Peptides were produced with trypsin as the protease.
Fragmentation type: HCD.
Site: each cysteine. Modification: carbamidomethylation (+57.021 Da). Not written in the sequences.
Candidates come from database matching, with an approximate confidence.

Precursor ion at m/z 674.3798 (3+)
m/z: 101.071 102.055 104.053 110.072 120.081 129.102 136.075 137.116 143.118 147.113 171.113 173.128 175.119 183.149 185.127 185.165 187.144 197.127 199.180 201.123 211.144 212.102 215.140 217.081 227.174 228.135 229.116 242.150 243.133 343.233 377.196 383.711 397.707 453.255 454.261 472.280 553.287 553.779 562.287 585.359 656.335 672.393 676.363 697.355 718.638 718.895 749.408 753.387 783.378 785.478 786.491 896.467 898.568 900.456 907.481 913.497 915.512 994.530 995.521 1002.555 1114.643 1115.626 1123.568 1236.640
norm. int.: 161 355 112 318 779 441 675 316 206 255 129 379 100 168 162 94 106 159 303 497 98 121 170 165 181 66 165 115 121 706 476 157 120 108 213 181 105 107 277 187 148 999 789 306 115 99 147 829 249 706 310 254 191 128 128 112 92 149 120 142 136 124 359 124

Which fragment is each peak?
{"y1 +K": 147.113, "y3 +PV": 343.233, "y4 +E": 472.280, "y5 +L": 585.359, "y6 +S": 672.393, "y7 +L": 785.478, "y8 +I": 898.568, "y10 +SE": 1114.643, "b5": 697.355, "b6^2 +P": 397.707, "b7 +L": 907.481, "b8 +S": 994.530, "b9 +E": 1123.568, "b9^2": 562.287, "b10 +I": 1236.640, "b12^2 +LS": 718.895, "y1-H2O": 129.102, "y4-H2O": 454.261, "b9-H2O^2": 553.287, "b9-NH3^2": 553.779, "imm(E)": 102.055, "imm(Y)": 136.075}

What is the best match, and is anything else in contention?
YYKEIPLSEILSLEPVK
Estimated probability: 99%

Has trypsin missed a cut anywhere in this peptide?
Missed cleavage count: 1; located after K3.